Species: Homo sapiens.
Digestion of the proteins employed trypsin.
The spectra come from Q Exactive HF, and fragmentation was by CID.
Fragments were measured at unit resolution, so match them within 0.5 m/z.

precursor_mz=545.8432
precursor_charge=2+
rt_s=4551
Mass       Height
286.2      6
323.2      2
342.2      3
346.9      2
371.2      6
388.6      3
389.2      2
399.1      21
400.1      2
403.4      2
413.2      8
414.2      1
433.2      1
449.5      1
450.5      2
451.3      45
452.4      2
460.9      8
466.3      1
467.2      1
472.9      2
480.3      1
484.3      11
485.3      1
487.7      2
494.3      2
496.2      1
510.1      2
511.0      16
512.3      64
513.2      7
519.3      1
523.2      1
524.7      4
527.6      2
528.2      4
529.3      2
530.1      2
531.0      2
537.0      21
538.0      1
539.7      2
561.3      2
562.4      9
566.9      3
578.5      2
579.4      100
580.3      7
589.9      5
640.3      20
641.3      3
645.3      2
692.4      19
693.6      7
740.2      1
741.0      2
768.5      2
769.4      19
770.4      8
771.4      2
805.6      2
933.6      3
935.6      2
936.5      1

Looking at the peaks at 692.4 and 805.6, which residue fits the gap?
They sit 113.2 apart, and that matches leucine or isoleucine (L/I) (residue mass 113.1).

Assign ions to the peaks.
b3 (286.2); a4 (371.2); b4 (399.1); b4 M+1 (400.1); y1 (451.3); y1 M+1 (452.4); y5^2 (460.9); a5 (484.3); b5-H2O (494.3); b5 (512.3); b5 M+1 (513.2); precursor-H2O^2 (537.0); y2-H2O (561.3); y2-NH3 (562.4); y2 (579.4); y2 M+1 (580.3); b6 (640.3); b6 M+1 (641.3); y3 (692.4); y3 M+1 (693.6); y4 (805.6)

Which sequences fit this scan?
1. AVDLIQK[+304.2071]: 99%

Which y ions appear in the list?
y1, y2, y3, y4 and y5.